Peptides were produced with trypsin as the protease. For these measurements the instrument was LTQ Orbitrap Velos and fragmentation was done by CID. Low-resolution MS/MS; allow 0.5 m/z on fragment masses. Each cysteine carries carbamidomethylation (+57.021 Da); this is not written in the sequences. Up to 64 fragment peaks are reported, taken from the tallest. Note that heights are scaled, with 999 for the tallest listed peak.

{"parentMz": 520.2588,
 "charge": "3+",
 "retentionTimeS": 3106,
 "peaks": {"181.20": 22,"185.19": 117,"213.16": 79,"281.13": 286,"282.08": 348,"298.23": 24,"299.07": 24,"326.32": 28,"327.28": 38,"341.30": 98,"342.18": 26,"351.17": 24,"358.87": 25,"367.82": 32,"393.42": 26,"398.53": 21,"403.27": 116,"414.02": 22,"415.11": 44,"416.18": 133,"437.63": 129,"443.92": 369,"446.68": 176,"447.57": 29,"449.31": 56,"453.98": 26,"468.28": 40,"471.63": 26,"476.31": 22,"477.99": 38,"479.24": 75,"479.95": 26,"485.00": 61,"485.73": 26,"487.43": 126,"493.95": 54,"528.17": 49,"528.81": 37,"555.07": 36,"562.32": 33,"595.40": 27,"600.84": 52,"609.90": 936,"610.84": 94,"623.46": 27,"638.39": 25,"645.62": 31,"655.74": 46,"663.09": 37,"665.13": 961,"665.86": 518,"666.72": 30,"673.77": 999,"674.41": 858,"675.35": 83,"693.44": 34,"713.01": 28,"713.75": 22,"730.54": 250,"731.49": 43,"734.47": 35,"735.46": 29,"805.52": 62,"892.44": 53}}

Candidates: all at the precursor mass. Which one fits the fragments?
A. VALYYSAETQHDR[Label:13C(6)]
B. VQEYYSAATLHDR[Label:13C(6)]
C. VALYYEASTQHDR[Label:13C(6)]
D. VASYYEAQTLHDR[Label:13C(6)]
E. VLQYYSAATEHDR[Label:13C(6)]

(E)
The matched b and y ions number 6 for A, 3 for B, 6 for C, 3 for D and 16 for E.

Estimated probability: 99%
Ion assignments: 181.20 -> y1 | 185.19 -> a2 | 213.16 -> b2 | 282.08 -> y4 2+ | 341.30 -> b3 | 367.82 -> y6 2+ | 403.27 -> y7 2+ | 416.18 -> y3-NH3 | 446.68 -> y8 2+ | 487.43 -> y12 3+ or b4-NH3 | 562.32 -> y4 | 609.90 -> y10 2+ | 673.77 -> y11 2+ | 730.54 -> y12 2+ | 734.47 -> y6 | 805.52 -> y7 | 892.44 -> y8